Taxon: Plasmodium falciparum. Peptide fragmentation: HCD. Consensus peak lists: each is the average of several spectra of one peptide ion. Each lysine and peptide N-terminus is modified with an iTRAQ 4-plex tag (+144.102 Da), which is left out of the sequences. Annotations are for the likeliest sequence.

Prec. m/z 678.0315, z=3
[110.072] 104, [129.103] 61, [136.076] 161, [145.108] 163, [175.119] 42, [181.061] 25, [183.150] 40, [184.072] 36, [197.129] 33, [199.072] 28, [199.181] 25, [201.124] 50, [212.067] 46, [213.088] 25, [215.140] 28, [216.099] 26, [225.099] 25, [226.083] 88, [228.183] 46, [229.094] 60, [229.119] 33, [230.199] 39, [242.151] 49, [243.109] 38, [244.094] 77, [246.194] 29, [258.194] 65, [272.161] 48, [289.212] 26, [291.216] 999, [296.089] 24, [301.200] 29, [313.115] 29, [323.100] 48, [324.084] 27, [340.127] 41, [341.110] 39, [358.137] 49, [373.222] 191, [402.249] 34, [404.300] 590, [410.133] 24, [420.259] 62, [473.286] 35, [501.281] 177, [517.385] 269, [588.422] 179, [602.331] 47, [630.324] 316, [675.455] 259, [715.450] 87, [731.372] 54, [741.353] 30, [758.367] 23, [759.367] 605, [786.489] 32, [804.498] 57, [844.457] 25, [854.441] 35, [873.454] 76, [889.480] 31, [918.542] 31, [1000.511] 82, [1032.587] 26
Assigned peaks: 145.108 is cleaved tag, 216.099 is DQ-CO internal, 229.094 is NN internal, 230.199 is a(1), 242.151 is LQ internal, 243.109 is QN internal, 244.094 is DQ internal, 258.194 is b(1), 272.161 is SAL internal, 291.216 is y(1), 340.127 is NNE-H2O internal, 358.137 is NNE internal, 373.222 is b(2), 404.300 is y(2), 473.286 is a(3), 501.281 is b(3), 517.385 is y(3), 588.422 is y(4), 602.331 is a(4), 630.324 is b(4), 675.455 is y(5), 731.372 is a(5), 741.353 is b(5)-H2O, 759.367 is b(5), 786.489 is y(6)-H2O, 804.498 is y(6), 854.441 is b(6)-H2O, 918.542 is y(7), 1000.511 is b(7), 1032.587 is y(8)
Possible peptides: {"IDQEELQNNESALIK": "firm, 99%"}
Mods: only the fixed ones; Matched intensity: 76%; Bond coverage: 13 of 14; Order not shown by the fragments: L6-Q7